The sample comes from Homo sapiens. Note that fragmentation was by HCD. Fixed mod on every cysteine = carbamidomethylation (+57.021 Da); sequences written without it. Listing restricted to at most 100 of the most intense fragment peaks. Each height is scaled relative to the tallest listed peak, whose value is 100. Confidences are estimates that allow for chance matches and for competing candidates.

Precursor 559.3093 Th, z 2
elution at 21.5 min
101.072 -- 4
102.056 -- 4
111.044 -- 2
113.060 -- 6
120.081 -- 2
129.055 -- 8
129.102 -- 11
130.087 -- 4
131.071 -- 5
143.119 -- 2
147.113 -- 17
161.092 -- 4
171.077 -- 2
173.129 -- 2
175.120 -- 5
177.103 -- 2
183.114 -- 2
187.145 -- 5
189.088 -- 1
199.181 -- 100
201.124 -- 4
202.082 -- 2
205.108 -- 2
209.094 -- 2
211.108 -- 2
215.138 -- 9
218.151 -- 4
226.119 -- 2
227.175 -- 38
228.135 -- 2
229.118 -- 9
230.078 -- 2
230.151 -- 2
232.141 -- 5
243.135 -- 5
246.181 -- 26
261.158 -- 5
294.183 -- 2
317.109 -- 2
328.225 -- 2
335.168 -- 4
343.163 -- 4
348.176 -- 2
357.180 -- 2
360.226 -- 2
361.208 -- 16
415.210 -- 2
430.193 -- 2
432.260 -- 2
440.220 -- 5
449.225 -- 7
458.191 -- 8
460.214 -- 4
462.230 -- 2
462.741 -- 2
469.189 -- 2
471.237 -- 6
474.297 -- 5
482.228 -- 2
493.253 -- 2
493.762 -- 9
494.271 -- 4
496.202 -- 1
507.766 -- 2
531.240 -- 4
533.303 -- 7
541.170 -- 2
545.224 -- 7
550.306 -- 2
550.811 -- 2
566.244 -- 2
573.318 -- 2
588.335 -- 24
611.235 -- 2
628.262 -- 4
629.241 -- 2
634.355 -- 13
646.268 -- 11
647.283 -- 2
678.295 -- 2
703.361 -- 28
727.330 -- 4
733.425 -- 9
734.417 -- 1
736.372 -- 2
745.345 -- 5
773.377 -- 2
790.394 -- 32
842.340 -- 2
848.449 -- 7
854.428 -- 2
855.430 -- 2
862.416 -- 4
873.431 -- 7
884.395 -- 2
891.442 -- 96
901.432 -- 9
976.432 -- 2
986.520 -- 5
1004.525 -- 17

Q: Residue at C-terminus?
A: Lysine, written K.

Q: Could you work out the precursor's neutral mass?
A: 1116.604 Da, obtained as 2 × (m/z − 1.00728).

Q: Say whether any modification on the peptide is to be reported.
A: Yes, it bears deamidation on N5.

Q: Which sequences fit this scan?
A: ILTSN[Deamidated]NIDVK [95%]

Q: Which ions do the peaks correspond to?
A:
147.11 → y1
246.18 → y2
361.21 → y3
474.30 → y4
588.34 → y5
703.36 → y6
790.39 → y7
891.44 → y8
1004.53 → y9
227.18 → b2
328.23 → b3
129.10 → y1-18
130.09 → y1-17
873.43 → y8-18
986.52 → y9-18
493.76 → y9-18^2+
854.43 → b8-18
199.18 → a2
550.31 → p-18^2+
161.09 → int(TS-28)
171.08 → int(TS-18)
187.15 → int(LT-28)
189.09 → int(TS)
201.12 → int(ID-28)
202.08 → int(N[Deamidated]N-28)
215.14 → int(LT)
228.14 → int(NI)
229.12 → int(ID)
230.08 → int(N[Deamidated]N)
317.11 → int(SN[Deamidated]N)
343.16 → int(N[Deamidated]NI)
430.19 → int(SN[Deamidated]NI)
458.19 → int(N[Deamidated]NID)
550.81 → p-18^2+ M+1

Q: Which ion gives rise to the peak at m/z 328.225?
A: m/z 328.225 is due to b3, that is, the first 3 residues (ILT), charge 1+.

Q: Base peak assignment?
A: At m/z 199.181: a2, corresponding to the first 2 residues (IL), charge 1+, minus CO.

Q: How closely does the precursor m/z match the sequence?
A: The m/z should be 559.3086 in theory, so the error is +1.2 ppm.

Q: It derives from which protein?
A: Apolipoprotein D (APOD, P05090), residues 166 to 175.